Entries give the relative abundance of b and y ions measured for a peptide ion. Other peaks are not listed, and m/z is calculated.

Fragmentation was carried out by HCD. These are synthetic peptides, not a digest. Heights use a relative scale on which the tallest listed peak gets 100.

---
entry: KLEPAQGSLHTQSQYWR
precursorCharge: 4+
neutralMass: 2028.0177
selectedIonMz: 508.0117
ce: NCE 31
peaks:
- [681.831, 100, "y11 2+"]
- [371.229, 89, "b3"]
- [468.282, 64, "b4"]
- [539.319, 64, "b5"]
- [524.262, 54, "y3"]
- [175.119, 45, "y1"]
- [968.458, 45, "y7"]
- [553.262, 43, "y8 2+"]
- [361.198, 21, "y2"]
- [867.411, 20, "y6"]
- [653.320, 18, "y10 2+"]
- [739.352, 17, "y5"]
- [652.320, 15, "y4"]
- [1105.517, 14, "y8"]
- [689.360, 11, "b13 2+"]
- [609.804, 10, "y9 2+"]
- [745.860, 9, "y12 2+"]
- [502.595, 8, "b14 3+"]
- [645.844, 6, "b12 2+"]
- [634.315, 5, "y16 3+"]
- [753.389, 5, "b14 2+"]
- [270.163, 5, "b5 2+"]
- [781.379, 5, "y13 2+"]
- [811.431, 4, "b8"]
- [242.186, 4, "b2"]
- [262.634, 4, "y3 2+"]

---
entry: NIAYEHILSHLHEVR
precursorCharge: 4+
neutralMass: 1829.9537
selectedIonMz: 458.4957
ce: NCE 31
peaks:
- [535.283, 100, "y13 3+"]
- [540.289, 88, "y4"]
- [495.778, 67, "y8 2+"]
- [414.235, 53, "y10 3+"]
- [620.849, 51, "y10 2+"]
- [511.604, 51, "y12 3+"]
- [552.320, 49, "y9 2+"]
- [270.648, 47, "y4 2+"]
- [274.187, 42, "y2"]
- [439.236, 40, "y7 2+"]
- [685.370, 37, "y11 2+"]
- [653.373, 36, "y5"]
- [403.230, 31, "y3"]
- [990.548, 28, "y8"]
- [457.249, 27, "y11 3+"]
- [395.720, 25, "y6 2+"]
- [175.119, 23, "y1"]
- [327.190, 21, "y5 2+"]
- [877.464, 20, "y7"]
- [228.134, 17, "b2"]
- [790.432, 14, "y6"]
- [462.235, 9, "b4"]
- [766.902, 8, "y12 2+"]
- [1103.632, 7, "y9"]
- [572.978, 3, "y14 3+"]
- [368.549, 2, "y9 3+"]

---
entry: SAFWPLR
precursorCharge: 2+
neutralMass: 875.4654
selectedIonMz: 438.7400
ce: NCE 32
peaks:
- [385.256, 100, "y3"]
- [571.335, 55, "y4"]
- [718.404, 43, "y5"]
- [175.119, 20, "y1"]
- [159.076, 17, "b2"]
- [789.441, 2, "y6"]
- [288.203, 2, "y2"]
- [286.171, 2, "y4 2+"]
- [492.224, 1, "b4"]
- [359.705, 1, "y5 2+"]

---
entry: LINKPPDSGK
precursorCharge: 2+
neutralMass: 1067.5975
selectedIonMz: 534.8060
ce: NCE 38
peaks:
- [600.299, 100, "y6"]
- [842.437, 17, "y8"]
- [503.246, 16, "y5"]
- [291.166, 13, "y3"]
- [728.394, 10, "y7"]
- [227.175, 9, "b2"]
- [147.113, 7, "y1"]
- [204.134, 4, "y2"]
- [406.193, 3, "y4"]
- [955.521, 3, "y9"]
- [341.218, 3, "b3"]
- [421.722, 2, "y8 2+"]
- [478.264, 2, "y9 2+"]
- [778.446, 1, "b7"]
- [364.701, 1, "y7 2+"]

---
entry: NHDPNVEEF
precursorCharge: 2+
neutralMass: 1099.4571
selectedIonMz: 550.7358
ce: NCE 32
peaks:
- [166.086, 100, "y1"]
- [578.232, 72, "b5"]
- [677.300, 70, "b6"]
- [367.136, 70, "b3"]
- [806.343, 55, "b7"]
- [252.109, 36, "b2"]
- [935.385, 28, "b8"]
- [339.154, 11, "b6 2+"]
- [289.620, 8, "b5 2+"]
- [295.129, 7, "y2"]
- [464.189, 3, "b4"]

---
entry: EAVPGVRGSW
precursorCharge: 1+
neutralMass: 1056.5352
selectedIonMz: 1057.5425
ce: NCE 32
peaks:
- [928.500, 100, "y9"]
- [758.394, 70, "y7"]
- [709.399, 44, "b7"]
- [853.453, 36, "b9"]
- [201.087, 14, "b2"]
- [454.230, 13, "b5"]
- [857.463, 13, "y8"]
- [300.155, 11, "b3"]
- [766.421, 10, "b8"]
- [505.252, 9, "y4"]
- [553.298, 9, "b6"]

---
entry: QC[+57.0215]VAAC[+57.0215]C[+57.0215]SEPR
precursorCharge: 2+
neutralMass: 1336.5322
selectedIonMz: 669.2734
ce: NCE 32
peaks:
- [950.382, 100, "y8"]
- [879.345, 80, "y7"]
- [1049.450, 59, "y9"]
- [272.172, 56, "y2"]
- [808.308, 56, "y6"]
- [648.277, 24, "y5"]
- [289.096, 24, "b2"]
- [388.165, 14, "b3"]
- [488.246, 13, "y4"]
- [175.119, 10, "y1"]
- [404.657, 8, "y6 2+"]
- [459.202, 5, "b4"]
- [1209.481, 4, "y10"]
- [401.214, 4, "y3"]
- [440.176, 3, "y7 2+"]
- [475.695, 3, "y8 2+"]

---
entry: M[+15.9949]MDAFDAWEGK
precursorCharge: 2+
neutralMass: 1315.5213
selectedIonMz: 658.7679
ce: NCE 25
peaks:
- [1038.453, 100, "y9"]
- [279.083, 53, "b2"]
- [852.389, 50, "y7"]
- [923.426, 49, "y8"]
- [705.320, 44, "y6"]
- [394.110, 44, "b3"]
- [204.134, 35, "y2"]
- [465.147, 27, "b4"]
- [590.293, 25, "y5"]
- [333.177, 24, "y3"]
- [519.256, 21, "y4"]
- [1169.493, 15, "y10"]
- [612.216, 7, "b5"]
- [727.243, 6, "b6"]
- [798.280, 5, "b7"]
- [147.113, 5, "y1"]
- [1113.402, 5, "b9"]
- [984.359, 4, "b8"]
- [426.698, 1, "y7 2+"]

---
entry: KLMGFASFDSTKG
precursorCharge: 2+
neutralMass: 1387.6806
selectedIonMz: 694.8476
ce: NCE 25
peaks:
- [1147.509, 100, "y11"]
- [204.134, 77, "y2"]
- [392.214, 61, "y4"]
- [242.186, 58, "b2"]
- [1016.468, 57, "y10"]
- [1185.561, 49, "b11"]
- [373.227, 42, "b3"]
- [997.481, 40, "b9"]
- [1260.593, 37, "y12"]
- [812.378, 36, "y8"]
- [741.341, 29, "y7"]
- [577.317, 28, "b5"]
- [648.354, 27, "b6"]
- [657.332, 21, "b12 2+"]
- [305.182, 19, "y3"]
- [1084.513, 19, "b10"]
- [959.447, 16, "y9"]
- [507.241, 15, "y5"]
- [654.309, 15, "y6"]
- [735.386, 13, "b7"]
- [430.248, 9, "b4"]
- [882.454, 8, "b8"]
- [630.800, 7, "y12 2+"]
- [574.258, 6, "y11 2+"]
- [499.244, 2, "b9 2+"]
- [542.760, 2, "b10 2+"]
- [480.227, 1, "y9 2+"]
- [593.284, 1, "b11 2+"]

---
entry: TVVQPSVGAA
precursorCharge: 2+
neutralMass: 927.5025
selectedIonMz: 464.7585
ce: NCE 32
peaks:
- [201.123, 100, "b2"]
- [161.092, 51, "y2"]
- [501.267, 41, "y6"]
- [428.250, 27, "b4"]
- [612.335, 25, "b6"]
- [300.192, 25, "b3"]
- [768.425, 25, "b8"]
- [218.114, 15, "y3"]
- [317.182, 8, "y4"]